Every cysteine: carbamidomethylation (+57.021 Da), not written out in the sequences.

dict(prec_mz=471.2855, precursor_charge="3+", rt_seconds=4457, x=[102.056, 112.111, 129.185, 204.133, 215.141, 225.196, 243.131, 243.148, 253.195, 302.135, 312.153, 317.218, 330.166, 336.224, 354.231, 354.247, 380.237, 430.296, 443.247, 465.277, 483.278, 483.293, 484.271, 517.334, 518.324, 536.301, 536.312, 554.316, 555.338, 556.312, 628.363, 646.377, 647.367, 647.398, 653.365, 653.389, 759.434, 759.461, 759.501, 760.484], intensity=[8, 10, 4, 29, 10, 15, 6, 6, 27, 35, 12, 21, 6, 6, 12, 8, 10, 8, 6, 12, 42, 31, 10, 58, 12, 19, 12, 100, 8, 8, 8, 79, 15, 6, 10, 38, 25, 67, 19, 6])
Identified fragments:
y(2): 204.133
y(3): 317.218
y(4): 430.296
y(5): 517.334
y(6): 646.377
y(7): 759.461
y(7)^2+: 380.237
y(9)^2+: 465.277
b(2): 253.195
b(3): 354.247
b(4): 483.278
b(5): 554.316
b(6): 653.389
y(6)-H2O: 628.363
b(3)-H2O: 336.224
b(5)-H2O: 536.312
a(1): 112.111
a(2): 225.196
internal-LT: 215.141
internal-LE: 243.131
internal-TEA: 302.135
internal-LES-H2O: 312.153
internal-LES: 330.166
internal-LESI: 443.247
Imm-E: 102.056
Assignment: [Delta:H(2)C(2)]-LLTEAVLESIIGK (90%)
Modifications: an acetaldehyde adduct on the N-terminus
Error: +0.9 ppm
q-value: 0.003

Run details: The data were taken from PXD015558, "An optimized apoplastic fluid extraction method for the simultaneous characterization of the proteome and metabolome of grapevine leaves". Material from Vitis vinifera was analysed. The study optimises a vacuum-infiltration-centrifugation method to extract apoplastic fluid from grapevine leaves for simultaneous proteome and metabolome profiling. Two cultivars, Trincadeira and Regent, were sampled from clonal plants. Proteins were fractionated by 1D gel and digested in-gel. Sample details: material: leaf apoplastic fluid; extract: apoplastic proteins, methanol/ammonium acetate precipitated, in-gel trypsin digest. The protease used was trypsin. Mass spectrometer: TripleTOF 6600.